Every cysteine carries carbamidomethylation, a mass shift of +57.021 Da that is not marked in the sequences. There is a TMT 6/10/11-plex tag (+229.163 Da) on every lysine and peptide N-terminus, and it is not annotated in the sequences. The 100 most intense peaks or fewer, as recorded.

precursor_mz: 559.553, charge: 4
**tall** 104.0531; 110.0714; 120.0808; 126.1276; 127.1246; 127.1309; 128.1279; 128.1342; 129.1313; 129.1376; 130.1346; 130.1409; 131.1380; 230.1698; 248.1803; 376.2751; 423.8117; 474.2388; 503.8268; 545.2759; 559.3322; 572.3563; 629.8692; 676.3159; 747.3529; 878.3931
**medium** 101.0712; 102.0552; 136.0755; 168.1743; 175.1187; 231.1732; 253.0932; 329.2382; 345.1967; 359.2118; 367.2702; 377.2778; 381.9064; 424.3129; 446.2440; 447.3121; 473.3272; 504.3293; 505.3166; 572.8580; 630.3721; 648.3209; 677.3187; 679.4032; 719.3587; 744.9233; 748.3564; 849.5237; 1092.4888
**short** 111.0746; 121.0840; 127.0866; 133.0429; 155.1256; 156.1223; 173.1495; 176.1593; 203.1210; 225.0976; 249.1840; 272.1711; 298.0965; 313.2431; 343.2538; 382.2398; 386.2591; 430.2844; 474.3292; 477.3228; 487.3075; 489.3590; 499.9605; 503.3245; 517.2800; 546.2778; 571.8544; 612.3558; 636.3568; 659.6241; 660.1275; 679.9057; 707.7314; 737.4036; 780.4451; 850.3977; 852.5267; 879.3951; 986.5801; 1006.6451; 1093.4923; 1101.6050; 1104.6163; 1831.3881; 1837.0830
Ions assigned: 102.06 (Imm-E) | 104.05 (Imm-M) | 110.07 (Imm-H) | 111.07 (Imm-H isotope) | 126.13 (reporter) | 127.12 (reporter) | 127.13 (reporter) | 128.13 (reporter) | 128.13 (reporter) | 129.13 (reporter) | 129.14 (reporter) | 130.13 (reporter) | 130.14 (reporter) | 131.14 (reporter) | 133.04 (Imm-C(cam)) | 225.10 (internal-DH-CO) | 230.17 (tag ion) | 231.17 (tag ion isotope) | 253.09 (internal-DH) | 298.10 (internal-HC) | 359.21 (b1) | 367.27 (y2++) | 376.28 (y1) | 377.28 (y1 isotope) | 381.91 (y5+++) | 382.24 (y5+++ isotope) | 423.81 (y3++) | 424.31 (y3++ isotope) | 446.24 (a2) | 474.24 (b2) | 503.83 (y4++) | 504.33 (y4++ isotope) | 517.28 (a3) | 545.28 (b3) | 546.28 (b3 isotope) | 572.36 (y5++) | 572.86 (y5++ isotope) | 629.87 (y6++) | 630.37 (y6++ isotope) | 648.32 (a4) | 676.32 (b4) | 677.32 (b4 isotope) | 679.40 (y7++) | 679.91 (y7++ isotope) | 719.36 (a5) | 744.92 (y8++) | 747.35 (b5) | 748.36 (b5 isotope) | 780.45 (y9++) | 850.40 (a6) | 878.39 (b6) | 879.40 (b6 isotope) | 1006.65 (y4) | 1092.49 (b8) | 1093.49 (b8 isotope)
Sequences that fit:
  EDAMAMVDHCLKK [99%]
Formula: C87[13C]12H166N21[15N]3O27S3; Intensity explained: 83%; Order taken from the database: none

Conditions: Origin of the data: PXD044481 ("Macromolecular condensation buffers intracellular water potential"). Organism: Mus musculus. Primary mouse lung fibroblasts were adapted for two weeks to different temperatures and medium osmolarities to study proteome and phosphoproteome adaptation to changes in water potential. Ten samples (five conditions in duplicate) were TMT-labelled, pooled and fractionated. Sample details: material: primary lung fibroblasts; tmt channels: control, hypoosmotic, hyperosmotic, low temperature, high temperature (duplicates) mixed in one run. enzyme=trypsin. Instrument used: Q Exactive. Fragmentation used: HCD.